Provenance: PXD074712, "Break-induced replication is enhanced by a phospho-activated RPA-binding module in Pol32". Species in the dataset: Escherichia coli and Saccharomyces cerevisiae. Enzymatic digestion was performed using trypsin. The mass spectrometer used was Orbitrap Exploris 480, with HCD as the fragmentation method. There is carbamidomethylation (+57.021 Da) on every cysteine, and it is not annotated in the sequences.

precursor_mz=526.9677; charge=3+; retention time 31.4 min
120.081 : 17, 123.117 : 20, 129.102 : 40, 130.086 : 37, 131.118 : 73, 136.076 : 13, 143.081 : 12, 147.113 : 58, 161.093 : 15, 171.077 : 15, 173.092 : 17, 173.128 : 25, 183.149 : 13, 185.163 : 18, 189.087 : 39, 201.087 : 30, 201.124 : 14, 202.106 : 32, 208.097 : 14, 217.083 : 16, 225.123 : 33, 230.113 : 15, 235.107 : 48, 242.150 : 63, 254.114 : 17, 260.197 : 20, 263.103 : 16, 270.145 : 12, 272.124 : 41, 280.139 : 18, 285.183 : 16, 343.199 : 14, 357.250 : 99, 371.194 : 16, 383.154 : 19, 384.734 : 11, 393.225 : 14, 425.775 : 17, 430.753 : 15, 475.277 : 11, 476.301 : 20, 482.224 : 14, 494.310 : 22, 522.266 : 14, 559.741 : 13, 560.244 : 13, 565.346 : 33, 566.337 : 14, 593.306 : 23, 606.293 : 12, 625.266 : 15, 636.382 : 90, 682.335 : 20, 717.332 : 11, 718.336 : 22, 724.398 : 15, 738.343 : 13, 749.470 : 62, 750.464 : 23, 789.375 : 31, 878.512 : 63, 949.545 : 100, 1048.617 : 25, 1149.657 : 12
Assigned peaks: 147.113 is y1+ +K; 260.197 is y2+ +L; 357.250 is y3+ +P; 494.310 is y4+ +H; 565.346 is y5+ +A; 636.382 is y6+ +A; 749.470 is y7+ +L; 878.512 is y8+ +E; 949.545 is y9+ +A; 475.277 is y9++; 1048.617 is y10+ +V; 1149.657 is y11+ +T; 242.150 is b2+ +IQ; 343.199 is b3+ +T; 129.102 is y1-H2O+; 130.086 is y1-NH3+; 476.301 is y4-H2O+; 430.753 is y8-H2O++; 566.337 is y11-H2O++; 724.398 is y14-H2O++; 225.123 is b2-NH3+; 143.081 is internal-AA; 161.093 is internal-TS-CO; 171.077 is internal-TS-H2O; 173.092 is internal-AE-CO; 173.128 is internal-TV-CO; 189.087 is internal-TS; 201.087 is internal-AE; 201.124 is internal-TV; 230.113 is internal-QT; 280.139 is internal-AAH; 393.225 is internal-LAAH
Leading candidate: IQTSTVAELAAHPLK, near certain
PTMs: none
Chemical formula: C70H119N19O22
Share of listed intensity explained: 62%
Taxon: Escherichia coli
Peptide ends: one end was not made by the enzyme
Stretches of unproven order: I1-Q2